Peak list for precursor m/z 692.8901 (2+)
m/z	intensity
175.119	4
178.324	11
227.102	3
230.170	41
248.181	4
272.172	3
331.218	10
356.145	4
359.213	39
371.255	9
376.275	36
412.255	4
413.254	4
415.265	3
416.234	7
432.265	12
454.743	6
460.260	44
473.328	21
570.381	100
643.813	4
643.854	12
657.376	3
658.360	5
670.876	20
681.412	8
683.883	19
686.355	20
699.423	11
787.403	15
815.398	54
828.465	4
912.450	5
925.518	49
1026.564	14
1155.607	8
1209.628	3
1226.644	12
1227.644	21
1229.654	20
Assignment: [TMT6plex]-Q[Deamidated]TPEEPPK[TMT6plex] 99%
PTMs: a TMT 6/10/11-plex tag on the N-terminus, deamidation on Q1 and a TMT 6/10/11-plex tag on K8
Molecular formula: C56[13C]8H103N11[15N]2O20
Explained intensity: 76%
Cleavages seen: 7 of 7
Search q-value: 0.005
Source protein: Myosin-binding protein C, fast-type (Mybpc2, Q5XKE0)
Position in protein: 25-32
Taxon: Mus musculus
Order not fixed by the main ion series: none
Ions assigned:
570.381	y3
815.398	b5
925.518	y6
460.260	b2
230.170	whole tag
359.213	b1
376.275	y1
473.328	y2
686.355	b4
683.883	prec-H2O++
787.403	a5
1026.564	y7
432.265	a2
699.423	y4
331.218	a1
681.412	y4-H2O
912.450	b6
658.360	a4
828.465	y5
356.145	int(PEE)
227.102	int(PE)

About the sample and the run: Sample organism: Mus musculus. Sample conditions: strain: C57BL/6J; material: quadriceps muscle; extract: TiO2 phosphopeptide enrichment (acetyl-lysine flow-through); sex: female; mixed groups: young, aged, aged + Corylin, pooled reference. The sample was digested using trypsin. Spectra were acquired on Orbitrap Fusion Lumos.